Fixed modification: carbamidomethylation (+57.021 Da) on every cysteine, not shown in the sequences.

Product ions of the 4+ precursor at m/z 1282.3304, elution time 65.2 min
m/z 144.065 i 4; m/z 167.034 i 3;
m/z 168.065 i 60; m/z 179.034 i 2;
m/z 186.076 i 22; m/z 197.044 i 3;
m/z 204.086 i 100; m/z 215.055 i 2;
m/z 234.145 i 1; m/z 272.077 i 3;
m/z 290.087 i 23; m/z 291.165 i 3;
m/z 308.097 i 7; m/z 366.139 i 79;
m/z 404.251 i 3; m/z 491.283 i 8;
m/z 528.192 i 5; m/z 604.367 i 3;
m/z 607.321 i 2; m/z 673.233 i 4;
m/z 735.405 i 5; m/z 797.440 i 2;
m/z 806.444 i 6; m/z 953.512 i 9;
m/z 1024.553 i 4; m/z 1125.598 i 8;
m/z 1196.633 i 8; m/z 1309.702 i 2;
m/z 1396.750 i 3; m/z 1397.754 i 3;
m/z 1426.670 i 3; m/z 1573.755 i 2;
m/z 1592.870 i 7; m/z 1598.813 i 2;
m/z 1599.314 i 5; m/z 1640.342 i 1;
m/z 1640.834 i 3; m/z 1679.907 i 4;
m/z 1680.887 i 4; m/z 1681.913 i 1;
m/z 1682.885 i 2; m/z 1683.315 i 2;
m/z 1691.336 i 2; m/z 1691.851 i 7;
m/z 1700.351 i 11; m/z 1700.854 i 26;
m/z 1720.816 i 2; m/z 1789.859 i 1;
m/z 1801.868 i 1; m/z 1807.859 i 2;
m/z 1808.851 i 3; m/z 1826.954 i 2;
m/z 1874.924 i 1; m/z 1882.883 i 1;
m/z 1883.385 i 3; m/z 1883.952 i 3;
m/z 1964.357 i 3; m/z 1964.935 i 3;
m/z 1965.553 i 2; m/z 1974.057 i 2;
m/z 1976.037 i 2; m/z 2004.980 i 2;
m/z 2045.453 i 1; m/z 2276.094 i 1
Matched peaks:
y2+	234.15
y3+	291.17
y4+	404.25
y5+	491.28
y6+	604.37
y7+	735.41
y8+	806.44
y9+	953.51
y10+	1024.55
y11+	1125.60
y12+	1196.63
y14+	1396.75
y16+	1592.87
y17+	1679.91
y18+	1826.95
y19+	1974.06
b5+	607.32
ox HexNAc fragment	144.07
ox HexNAc-2H2O	168.07
ox HexNAc-H2O	186.08
ox HexNAc	204.09
ox NeuGc-H2O	290.09
ox NeuGc	308.10
ox HexHexNAc	366.14
ox Hex2HexNAc	528.19
Y0++	1598.81
Y1++	1700.35
y14+ isotope	1397.75
Y0++ isotope	1599.31
Y1++ isotope	1700.85
Best candidate: ELVHQSN[+1929.6719]TSNIFFSPVSIATAFAMLSLGSK, highly likely, 90%
PTMs: an N-glycan of composition HexNAc4Hex5NeuGc1 on N7 | Formula: C217H345N41O98S | Calculated mass: 5125.2994 Da | Precursor mass error: -1.3 ppm | Matched intensity: 84% | Residues the ladder does not order: E1-Q5, S6-I11, P15-V16, S17-I18, S29-K30

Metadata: Species of origin: Mus musculus. The sample: genotype: wild type; material: platelet releasate; treatment: thrombin 0.5 U/ml; time: 5 min; sex: male. The peptides result from digestion with trypsin. Precursors were fragmented using HCD; instrument: Q Exactive HF.